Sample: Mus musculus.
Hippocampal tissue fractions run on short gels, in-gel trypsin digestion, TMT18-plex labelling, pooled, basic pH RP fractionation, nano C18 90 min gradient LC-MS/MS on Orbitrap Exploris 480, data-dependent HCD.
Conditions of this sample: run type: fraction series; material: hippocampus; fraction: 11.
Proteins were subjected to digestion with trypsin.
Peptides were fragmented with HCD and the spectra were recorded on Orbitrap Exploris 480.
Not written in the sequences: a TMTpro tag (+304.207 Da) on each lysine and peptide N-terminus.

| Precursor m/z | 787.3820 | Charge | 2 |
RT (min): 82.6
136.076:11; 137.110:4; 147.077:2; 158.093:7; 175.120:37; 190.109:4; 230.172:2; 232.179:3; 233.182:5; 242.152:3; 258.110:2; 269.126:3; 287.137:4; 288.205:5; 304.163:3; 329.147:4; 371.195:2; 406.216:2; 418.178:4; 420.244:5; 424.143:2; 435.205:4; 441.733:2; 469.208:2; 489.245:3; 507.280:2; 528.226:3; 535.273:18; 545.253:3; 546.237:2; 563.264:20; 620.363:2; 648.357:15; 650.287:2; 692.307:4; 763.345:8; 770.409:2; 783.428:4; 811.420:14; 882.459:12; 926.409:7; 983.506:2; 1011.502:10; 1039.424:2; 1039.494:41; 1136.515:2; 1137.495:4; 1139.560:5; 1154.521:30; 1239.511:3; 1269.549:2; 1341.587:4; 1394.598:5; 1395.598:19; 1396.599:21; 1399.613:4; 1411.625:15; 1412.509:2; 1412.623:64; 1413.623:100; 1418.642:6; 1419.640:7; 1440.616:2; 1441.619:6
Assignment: DDLYAEQMER (99%)
PTMs: only the fixed ones; Theoretical neutral mass: 1572.7415 Da; Explained intensity: 48%; Bonds covered: 9 of 9; Precursor neutral mass: 1572.749 Da
Fragment ions: {"y8": 1039.494, "y1": 175.120, "y9": 1154.521, "y4": 563.264, "b2": 535.273, "b3": 648.357, "b4": 811.420, "b5": 882.459, "immonium Y": 136.076, "b6": 1011.502, "y6": 763.345, "y7": 926.409, "y1-NH3": 158.093, "b7": 1139.560, "b1": 420.244, "y3-NH3": 418.178, "y5": 692.307, "int. AEQ": 329.147, "a4": 783.428, "y9-NH3": 1137.495, "y3": 435.205, "y2-NH3": 287.137, "y4-H2O": 545.253, "y2": 304.163, "a2": 507.280, "y4-NH3": 546.237, "a3": 620.363, "a6": 983.506, "y9-H2O": 1136.515, "int. EQ": 258.110}